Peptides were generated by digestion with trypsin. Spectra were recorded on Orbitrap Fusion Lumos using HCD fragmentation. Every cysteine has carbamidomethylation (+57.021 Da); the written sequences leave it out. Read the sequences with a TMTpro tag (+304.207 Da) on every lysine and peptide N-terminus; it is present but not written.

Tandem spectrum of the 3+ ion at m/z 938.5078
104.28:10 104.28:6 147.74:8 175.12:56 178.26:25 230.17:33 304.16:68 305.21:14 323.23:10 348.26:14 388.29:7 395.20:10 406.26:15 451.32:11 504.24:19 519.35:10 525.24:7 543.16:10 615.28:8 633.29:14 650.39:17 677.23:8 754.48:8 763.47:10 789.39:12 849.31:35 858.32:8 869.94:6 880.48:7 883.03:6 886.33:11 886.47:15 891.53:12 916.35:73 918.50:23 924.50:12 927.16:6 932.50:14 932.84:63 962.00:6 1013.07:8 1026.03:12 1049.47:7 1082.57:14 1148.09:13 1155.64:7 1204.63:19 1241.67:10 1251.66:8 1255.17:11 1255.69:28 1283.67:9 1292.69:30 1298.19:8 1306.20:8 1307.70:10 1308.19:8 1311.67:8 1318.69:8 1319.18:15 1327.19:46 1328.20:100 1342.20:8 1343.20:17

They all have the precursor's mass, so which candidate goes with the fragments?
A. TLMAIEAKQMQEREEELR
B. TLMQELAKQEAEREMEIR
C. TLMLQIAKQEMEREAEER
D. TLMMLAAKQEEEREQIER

Choice C, TLMLQIAKQEMEREAEER. Matches (b and y ions) = 7 for A, 7 for B, 24 for C and 9 for D.

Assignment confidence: near certain
What each peak is: {"y1 +R": 175.12, "y2 +E": 304.16, "y4 +AE": 504.24, "y5 +E": 633.29, "y6 +R": 789.39, "y6 2+": 395.20, "y8 +ME": 1049.47, "y8 2+": 525.24, "y11 2+ +KQE": 869.94, "y13 2+ +IA": 962.00, "y14 2+ +Q": 1026.03, "y15 2+ +L": 1082.57, "y16 2+ +M": 1148.09, "y17 2+ +L": 1204.63, "b1 +T": 406.26, "b2 +L": 519.35, "b3 +M": 650.39, "b4 +L": 763.47, "b5 +Q": 891.53, "b8 2+ +IAK": 754.48, "b10 2+ +QE": 883.03, "b12 2+ +ME": 1013.07, "b14 2+ +RE": 1155.64, "b16 2+ +AE": 1255.69, "y5-H2O": 615.28, "parent-H2O 3+": 932.50, "parent-NH3 3+": 932.84, "tag ion": 305.21}